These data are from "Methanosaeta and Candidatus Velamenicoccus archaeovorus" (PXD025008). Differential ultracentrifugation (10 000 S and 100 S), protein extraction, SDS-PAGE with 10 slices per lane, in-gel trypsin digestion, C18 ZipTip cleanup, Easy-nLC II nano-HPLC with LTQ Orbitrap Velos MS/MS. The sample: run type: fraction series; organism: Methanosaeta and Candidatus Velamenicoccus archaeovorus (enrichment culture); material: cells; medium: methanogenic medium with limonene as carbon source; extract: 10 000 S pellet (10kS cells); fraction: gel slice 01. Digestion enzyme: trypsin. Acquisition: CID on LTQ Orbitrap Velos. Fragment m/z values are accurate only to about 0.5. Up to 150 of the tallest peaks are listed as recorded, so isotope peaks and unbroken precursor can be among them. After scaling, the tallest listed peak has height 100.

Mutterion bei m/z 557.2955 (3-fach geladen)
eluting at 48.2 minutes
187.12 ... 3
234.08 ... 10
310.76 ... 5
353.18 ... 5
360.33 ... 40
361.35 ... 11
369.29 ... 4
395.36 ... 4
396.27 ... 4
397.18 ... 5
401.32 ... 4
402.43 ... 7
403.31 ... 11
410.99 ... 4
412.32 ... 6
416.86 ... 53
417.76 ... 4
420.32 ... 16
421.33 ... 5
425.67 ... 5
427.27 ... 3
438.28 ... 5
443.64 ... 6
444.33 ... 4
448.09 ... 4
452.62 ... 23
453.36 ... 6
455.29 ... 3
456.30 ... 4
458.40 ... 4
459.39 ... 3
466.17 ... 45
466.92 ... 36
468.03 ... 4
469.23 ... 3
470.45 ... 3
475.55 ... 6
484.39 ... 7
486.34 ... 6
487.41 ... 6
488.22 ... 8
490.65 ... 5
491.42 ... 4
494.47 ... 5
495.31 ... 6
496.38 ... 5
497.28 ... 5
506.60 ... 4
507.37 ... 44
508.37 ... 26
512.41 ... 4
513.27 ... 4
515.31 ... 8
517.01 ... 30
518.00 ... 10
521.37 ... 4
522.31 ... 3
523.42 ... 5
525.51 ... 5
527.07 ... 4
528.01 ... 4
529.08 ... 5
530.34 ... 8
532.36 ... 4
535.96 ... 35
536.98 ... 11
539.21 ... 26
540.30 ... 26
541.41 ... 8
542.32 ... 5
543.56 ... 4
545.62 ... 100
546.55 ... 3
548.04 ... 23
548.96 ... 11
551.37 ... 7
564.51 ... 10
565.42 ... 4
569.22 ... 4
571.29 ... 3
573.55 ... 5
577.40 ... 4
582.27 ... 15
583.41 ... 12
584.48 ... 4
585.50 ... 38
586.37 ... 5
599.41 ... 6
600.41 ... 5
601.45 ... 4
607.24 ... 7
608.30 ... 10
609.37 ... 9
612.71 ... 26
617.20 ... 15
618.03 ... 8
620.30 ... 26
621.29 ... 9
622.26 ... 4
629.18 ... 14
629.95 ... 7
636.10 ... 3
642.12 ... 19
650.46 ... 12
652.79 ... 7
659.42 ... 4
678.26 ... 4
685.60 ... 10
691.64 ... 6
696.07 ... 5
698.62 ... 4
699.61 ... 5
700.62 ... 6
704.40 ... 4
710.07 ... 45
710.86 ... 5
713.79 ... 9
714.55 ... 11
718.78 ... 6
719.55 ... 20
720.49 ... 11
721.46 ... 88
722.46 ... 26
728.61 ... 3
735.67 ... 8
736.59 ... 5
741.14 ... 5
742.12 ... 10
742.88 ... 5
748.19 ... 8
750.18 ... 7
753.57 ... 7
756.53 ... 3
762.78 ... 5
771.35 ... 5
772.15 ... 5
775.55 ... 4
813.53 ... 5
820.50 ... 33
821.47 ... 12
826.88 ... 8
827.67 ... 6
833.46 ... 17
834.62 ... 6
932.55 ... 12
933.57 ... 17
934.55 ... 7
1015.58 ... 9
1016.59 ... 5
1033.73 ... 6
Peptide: QDGSIVHLVTISGESK
Confidence in the match: 99%
Formula: C71H120N20O26; Intensity explained: 33%; Bonds covered: 11 of 15; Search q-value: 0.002; Observed mass: 1668.865 Da; Order taken from the database: Q1-G3, G13-E14, S15-K16
Annotation:
234.08  y2
420.32  y4
507.37  y5
620.30  y6
721.46  y7
820.50  y8
933.57  y9
535.96  y10^2
585.50  y11^2
642.12  y12^2
685.60  y13^2
416.86  b8-H2O^2
517.01  b10-H2O^2
710.07  b14-H2O^2
582.27  b11^2 or b6-H2O
421.33  y4 M+1
621.29  y6 M+1
722.46  y7 M+1
821.47  y8 M+1
934.55  y9 M+1